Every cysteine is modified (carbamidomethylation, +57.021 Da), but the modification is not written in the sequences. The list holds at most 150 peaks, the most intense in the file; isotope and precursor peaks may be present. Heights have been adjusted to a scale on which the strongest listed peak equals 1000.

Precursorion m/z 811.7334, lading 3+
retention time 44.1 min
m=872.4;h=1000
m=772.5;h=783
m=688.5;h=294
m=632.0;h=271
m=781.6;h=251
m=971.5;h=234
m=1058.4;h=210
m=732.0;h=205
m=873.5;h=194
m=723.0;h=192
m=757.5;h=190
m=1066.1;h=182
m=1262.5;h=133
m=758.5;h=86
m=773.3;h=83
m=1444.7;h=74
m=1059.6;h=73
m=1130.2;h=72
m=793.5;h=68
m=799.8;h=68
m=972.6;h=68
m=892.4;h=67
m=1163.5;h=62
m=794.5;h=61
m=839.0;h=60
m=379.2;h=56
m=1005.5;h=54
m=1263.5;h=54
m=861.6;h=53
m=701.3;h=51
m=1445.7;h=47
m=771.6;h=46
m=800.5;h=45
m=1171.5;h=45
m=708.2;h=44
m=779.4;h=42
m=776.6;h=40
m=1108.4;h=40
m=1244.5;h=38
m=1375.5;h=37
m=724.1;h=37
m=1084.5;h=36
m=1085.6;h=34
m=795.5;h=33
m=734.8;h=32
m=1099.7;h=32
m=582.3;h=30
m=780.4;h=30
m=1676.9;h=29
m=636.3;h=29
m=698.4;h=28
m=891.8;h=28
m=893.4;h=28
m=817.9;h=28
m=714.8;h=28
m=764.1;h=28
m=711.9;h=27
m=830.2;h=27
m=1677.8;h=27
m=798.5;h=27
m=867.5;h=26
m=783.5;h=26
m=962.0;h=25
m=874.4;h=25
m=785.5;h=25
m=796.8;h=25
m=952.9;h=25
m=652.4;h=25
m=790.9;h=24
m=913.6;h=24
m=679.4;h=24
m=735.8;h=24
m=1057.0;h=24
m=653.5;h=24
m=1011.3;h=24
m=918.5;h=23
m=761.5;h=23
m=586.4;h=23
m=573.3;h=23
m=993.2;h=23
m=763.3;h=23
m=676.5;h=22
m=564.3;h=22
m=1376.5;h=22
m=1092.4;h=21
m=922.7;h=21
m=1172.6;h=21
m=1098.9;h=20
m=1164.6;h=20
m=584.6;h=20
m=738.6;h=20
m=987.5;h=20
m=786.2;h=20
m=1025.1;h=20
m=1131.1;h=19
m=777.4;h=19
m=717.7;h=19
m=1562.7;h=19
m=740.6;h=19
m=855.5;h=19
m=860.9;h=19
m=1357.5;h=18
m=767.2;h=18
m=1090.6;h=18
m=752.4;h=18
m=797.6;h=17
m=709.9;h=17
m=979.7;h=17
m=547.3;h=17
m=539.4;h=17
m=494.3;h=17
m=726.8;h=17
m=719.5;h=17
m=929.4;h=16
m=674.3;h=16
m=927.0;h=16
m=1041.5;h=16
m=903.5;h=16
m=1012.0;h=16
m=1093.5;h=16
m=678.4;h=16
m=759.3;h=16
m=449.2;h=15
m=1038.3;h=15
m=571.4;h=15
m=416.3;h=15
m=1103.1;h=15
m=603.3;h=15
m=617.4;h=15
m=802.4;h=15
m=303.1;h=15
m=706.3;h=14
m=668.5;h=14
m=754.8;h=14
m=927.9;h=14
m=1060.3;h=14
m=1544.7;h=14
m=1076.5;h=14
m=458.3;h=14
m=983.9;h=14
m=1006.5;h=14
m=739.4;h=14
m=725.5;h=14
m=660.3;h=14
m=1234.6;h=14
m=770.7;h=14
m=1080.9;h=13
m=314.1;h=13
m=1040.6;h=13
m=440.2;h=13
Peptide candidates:
1) FADDN(+0.98)GSALLSAVLSVDPEDLGAR, 0.95
Calculated mass: 2432.1707 Da | Error: +3.1 ppm | Cleavages seen: 14 of 23 | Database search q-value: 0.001 | Residues whose order the peaks leave open: F1-D4, G6-S7, P18-L21, G22-R24
Ions assigned: b5 564.3, b12++ 582.3, b13++ 632.0, b14++ 688.5, b7 708.2, b15-H2O++ 723.0, b15++ 732.0, y7 757.5, y7 M+1 758.5, y15++ 771.6, b16-H2O++ 772.5, b8 779.4, b16++ 781.6, b17++ 839.0, y8 872.4, y8 M+1 873.5, b9 892.4, b9 M+1 893.4, y9 971.5, y9 M+1 972.6, y20++ 993.2, b10 1005.5, b10 M+1 1006.5, y10 1058.4, y10 M+1 1059.6, b21++ 1066.1, b11 1092.4, b11 M+1 1093.5, b12 1163.5, b12 M+1 1164.6, y11 1171.5, y11 M+1 1172.6, b13 1262.5, b13 M+1 1263.5, b17 1676.9, b17 M+1 1677.8

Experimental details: The sample material stems from Mycobacterium tuberculosis variant bovis BCG. Conditions of this sample: strain: BCG; material: membrane vesicles; extract: SDS-PAGE in-gel tryptic digest. Proteins were digested with trypsin. Note that the instrument was LTQ Orbitrap Velos Pro. Low-resolution MS/MS; allow 0.5 m/z on fragment masses.